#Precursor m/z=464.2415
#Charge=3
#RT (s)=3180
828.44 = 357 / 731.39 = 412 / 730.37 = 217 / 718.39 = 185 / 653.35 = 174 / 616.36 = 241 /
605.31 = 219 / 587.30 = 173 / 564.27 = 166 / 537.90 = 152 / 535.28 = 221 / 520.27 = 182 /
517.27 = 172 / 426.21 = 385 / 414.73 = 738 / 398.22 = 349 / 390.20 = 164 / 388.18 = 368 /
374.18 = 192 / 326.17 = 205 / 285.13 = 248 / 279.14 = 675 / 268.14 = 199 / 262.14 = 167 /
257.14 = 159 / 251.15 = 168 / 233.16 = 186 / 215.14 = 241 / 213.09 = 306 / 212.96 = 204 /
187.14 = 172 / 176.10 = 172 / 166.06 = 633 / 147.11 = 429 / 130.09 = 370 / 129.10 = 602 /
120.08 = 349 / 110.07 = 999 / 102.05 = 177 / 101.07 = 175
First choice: [+27.9949]-HLFHPDLLQDK
Confidence: 90%
PTMs: formylation on the N-terminus
Monoisotopic mass: 1389.7041 Da
Precursor error: -1.0 ppm
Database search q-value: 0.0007
Protein match: Peroxisomal 2,4-dienoyl-CoA reductase [(3E)-enoyl-CoA-producing] (DECR2, Q3ZBW6)
Position in protein: 19-29
Stretches of unproven order: none
Peak labels:
101.07 → immonium Q
110.07 → immonium H
120.08 → immonium F
129.10 → y1-H2O
130.09 → y1-NH3
147.11 → y1
166.06 → b1
213.09 → int. PD
251.15 → a2
257.14 → int. FH-CO
262.14 → y2
279.14 → b2
285.13 → int. FH
326.17 → int. PDL
388.18 → b6 2+
390.20 → y3
398.22 → a3
414.73 → y7 2+
426.21 → b3
616.36 → y5
731.39 → y6
828.44 → y7

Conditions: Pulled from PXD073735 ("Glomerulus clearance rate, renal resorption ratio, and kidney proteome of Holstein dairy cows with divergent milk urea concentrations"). In terms of species, the sample is from Bos taurus. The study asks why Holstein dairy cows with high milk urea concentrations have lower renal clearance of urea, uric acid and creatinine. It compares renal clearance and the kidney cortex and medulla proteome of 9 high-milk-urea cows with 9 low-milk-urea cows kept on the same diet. Conditions of this sample: strain: German Holstein; material: kidney cortex and medulla; medium: total mixed ration, 15% crude protein. The protease here was trypsin. Which instrument? Q Exactive HF.